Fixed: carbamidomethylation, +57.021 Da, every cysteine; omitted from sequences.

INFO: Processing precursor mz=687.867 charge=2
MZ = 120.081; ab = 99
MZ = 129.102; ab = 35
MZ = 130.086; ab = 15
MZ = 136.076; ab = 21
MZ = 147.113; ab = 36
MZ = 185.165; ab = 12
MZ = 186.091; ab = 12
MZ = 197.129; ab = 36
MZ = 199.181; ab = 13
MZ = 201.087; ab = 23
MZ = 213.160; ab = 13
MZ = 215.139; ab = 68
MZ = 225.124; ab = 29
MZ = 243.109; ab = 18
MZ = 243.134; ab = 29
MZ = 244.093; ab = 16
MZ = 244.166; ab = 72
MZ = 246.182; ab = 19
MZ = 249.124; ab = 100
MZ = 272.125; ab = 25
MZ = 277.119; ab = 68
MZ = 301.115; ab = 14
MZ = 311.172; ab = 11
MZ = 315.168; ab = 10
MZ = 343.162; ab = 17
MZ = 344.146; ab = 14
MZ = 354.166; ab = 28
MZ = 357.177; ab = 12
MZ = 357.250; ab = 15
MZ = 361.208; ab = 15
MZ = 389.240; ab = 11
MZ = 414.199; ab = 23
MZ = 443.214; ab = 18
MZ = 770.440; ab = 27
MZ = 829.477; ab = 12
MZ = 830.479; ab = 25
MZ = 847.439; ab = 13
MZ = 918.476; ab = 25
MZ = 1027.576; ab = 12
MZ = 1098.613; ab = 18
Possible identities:
- FEAGSIGNELLPK (0.99)
Elemental formula: C62H99N15O20; Calculated mass: 1373.7191 Da; Intensity explained: 67%; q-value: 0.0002; Order taken from the database: F1-E2, G4-I6, G7-L10
Fragment annotation: 120.081 (immonium F), 129.102 (y1-H2O), 130.086 (y1-NH3), 147.113 (y1), 201.087 (internal EA), 215.139 (internal EL-CO), 225.124 (internal EL-H2O), 243.134 (internal EL), 244.093 (internal NE), 244.166 (y2), 249.124 (a2), 277.119 (b2), 301.115 (internal GNE), 315.168 (internal GSIG), 357.177 (internal NEL), 357.250 (y3), 414.199 (internal IGNE), 770.440 (y7), 1027.576 (y10), 1098.613 (y11)

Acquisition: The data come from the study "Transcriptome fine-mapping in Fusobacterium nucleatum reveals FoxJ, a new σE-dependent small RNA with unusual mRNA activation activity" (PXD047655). Organism: Fusobacterium nucleatum subsp. nucleatum ATCC 23726. The sample: strain: ATCC 23726; material: cells; genome: NZ_CP028109.1. Digestion enzyme: trypsin. Instrument: Orbitrap Fusion; fragmentation: HCD.